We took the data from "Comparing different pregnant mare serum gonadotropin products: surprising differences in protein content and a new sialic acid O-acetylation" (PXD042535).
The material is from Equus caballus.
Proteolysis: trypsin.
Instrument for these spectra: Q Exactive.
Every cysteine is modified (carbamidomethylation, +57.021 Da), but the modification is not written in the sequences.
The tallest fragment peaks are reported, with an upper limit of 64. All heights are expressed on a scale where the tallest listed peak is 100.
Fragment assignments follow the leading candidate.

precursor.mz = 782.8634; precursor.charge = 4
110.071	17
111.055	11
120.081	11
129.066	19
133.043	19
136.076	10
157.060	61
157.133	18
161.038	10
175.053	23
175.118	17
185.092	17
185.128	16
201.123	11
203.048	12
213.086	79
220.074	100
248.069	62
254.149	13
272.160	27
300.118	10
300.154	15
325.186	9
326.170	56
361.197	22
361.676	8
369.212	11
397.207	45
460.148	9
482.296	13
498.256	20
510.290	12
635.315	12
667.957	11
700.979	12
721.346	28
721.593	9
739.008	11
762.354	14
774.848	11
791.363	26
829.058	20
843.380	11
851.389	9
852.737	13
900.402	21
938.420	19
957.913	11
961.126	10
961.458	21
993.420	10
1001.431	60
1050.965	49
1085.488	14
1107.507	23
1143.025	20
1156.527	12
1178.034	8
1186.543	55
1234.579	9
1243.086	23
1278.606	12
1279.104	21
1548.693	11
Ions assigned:
175.118 → y1
361.197 → y2
498.256 → y3
635.315 → y4
361.676 → y5++
851.389 → y6
938.420 → y7
1085.488 → y8
1156.527 → y9
1548.693 → y13
774.848 → y13++
843.380 → y14++
900.402 → y15++
957.913 → y16++
1001.431 → y17++
667.957 → y17+++
1050.965 → y18++
700.979 → y18+++
1107.507 → y19++
1143.025 → y20++
762.354 → y20+++
1186.543 → y21++
791.363 → y21+++
1243.086 → y22++
829.058 → y22+++
1278.606 → y23++
852.737 → y23+++
961.126 → y26+++
248.069 → b2
460.148 → b4
1178.034 → y21-NH3++
1234.579 → y22-NH3++
133.043 → a1
220.074 → a2
129.066 → internal-GA
157.133 → internal-LA-CO
185.092 → internal-SP
185.128 → internal-LA
201.123 → internal-LS
213.086 → internal-PD
254.149 → internal-ALS-H2O
272.160 → internal-ALS
300.118 → internal-SPD
300.154 → internal-DLA
326.170 → internal-PDL
397.207 → internal-PDLA
510.290 → internal-PDLAL
110.071 → Imm-H
120.081 → Imm-F
136.076 → Imm-Y
961.458 → y26+++ 13C
1279.104 → y23++ 13C
Top candidate: CSPDLALSALVSDNHGATYAFSESHHWR (firm, 99%)
Cleavages seen: 22 of 27 | Protein match: Hemopexin (HPX, F6X1I8) | Taxon: Equus caballus | Neutral mass: 3127.424 Da | Order not fixed by the main ion series: C1-S2, P3-D4, G16-Y19